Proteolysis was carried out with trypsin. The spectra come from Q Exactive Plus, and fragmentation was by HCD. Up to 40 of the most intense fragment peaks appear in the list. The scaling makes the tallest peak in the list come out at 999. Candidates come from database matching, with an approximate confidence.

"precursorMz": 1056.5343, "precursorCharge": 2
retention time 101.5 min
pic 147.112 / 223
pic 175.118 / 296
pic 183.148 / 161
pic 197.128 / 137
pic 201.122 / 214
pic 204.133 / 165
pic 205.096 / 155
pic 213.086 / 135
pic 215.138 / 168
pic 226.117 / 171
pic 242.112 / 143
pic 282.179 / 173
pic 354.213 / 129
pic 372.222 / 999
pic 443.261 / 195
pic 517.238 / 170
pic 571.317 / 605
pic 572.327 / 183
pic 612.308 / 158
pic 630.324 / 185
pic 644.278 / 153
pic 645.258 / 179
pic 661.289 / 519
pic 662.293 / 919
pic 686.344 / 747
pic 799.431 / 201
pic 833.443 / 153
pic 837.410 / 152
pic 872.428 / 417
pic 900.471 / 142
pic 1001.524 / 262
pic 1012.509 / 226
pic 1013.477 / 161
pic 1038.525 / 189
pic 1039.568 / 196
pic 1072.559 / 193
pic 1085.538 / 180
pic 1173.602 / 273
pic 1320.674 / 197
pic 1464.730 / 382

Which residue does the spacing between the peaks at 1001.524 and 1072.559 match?
For a gap of 71.035, the match is alanine (A), with residue mass 71.037.

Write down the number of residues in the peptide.
Residue count: 23.

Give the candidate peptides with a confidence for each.
  GFASATLGSFTATTLN(deam)GAAPAGK (0.99)

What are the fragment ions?
147.112: y1; 204.133: y2; 372.222: y4; 443.261: y5; 571.317: y7; 686.344: y8; 799.431: y9; 900.471: y10; 1001.524: y11; 1072.559: y12; 1173.602: y13; 1320.674: y14; 1464.730: y16; 205.096: b2; 354.213: y4-H2O; 517.238: b6-H2O; 630.324: b7-H2O; 197.128: internal TL-H2O; 215.138: internal TL; 226.117: internal PAG

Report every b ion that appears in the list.
b2.

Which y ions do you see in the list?
y1, y2, y4, y5, y7, y8, y9, y10, y11, y12, y13, y14 and y16.

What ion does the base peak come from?
The peak at m/z 372.222 comes from y4, that is, the last 4 residues (PAGK), charge 1+.